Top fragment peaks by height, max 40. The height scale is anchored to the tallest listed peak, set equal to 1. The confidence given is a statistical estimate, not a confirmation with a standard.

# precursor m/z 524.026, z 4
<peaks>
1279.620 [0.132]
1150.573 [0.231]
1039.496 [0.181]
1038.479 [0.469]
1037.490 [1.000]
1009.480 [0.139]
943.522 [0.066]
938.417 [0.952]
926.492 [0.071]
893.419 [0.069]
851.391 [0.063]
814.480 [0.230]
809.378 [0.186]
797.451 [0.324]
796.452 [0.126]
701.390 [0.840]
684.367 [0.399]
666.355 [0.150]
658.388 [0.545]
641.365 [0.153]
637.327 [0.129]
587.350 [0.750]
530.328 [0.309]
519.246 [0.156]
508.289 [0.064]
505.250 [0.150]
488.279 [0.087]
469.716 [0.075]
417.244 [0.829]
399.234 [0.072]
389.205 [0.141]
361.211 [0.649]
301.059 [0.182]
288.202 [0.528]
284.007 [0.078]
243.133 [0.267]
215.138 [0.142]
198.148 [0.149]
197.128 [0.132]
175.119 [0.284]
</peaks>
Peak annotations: 1037.49 [b10] | 938.42 [b9] | 701.39 [y6] | 417.24 [y3] | 587.35 [y5] | 288.20 [y2] | 684.37 [y6-NH3] | 797.45 [y7-NH3] | 530.33 [y4] | 175.12 [y1] | 243.13 [int. LE] | 1150.57 [b11] | 814.48 [y7] | 809.38 [b8] | 519.25 [b10(2+)] | 215.14 [int. LE-CO] | 1279.62 [b12] | 637.33 [b6] | 469.72 [b9(2+)] | 399.23 [y3-H2O] | 926.49 [y8-NH3] | 943.52 [y8] | 508.29 [b5]
Suggested sequence: SGLLHEGDEVLEINGIEIR
Conf.: 99%
Chemical formula: C90H149N25O32; Precursor neutral mass: 2092.075 Da; Order taken from the database: S1-H5, G7-D8

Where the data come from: The sample was sourced from Homo sapiens. The peptides result from digestion with trypsin. Fragmentation mode: HCD.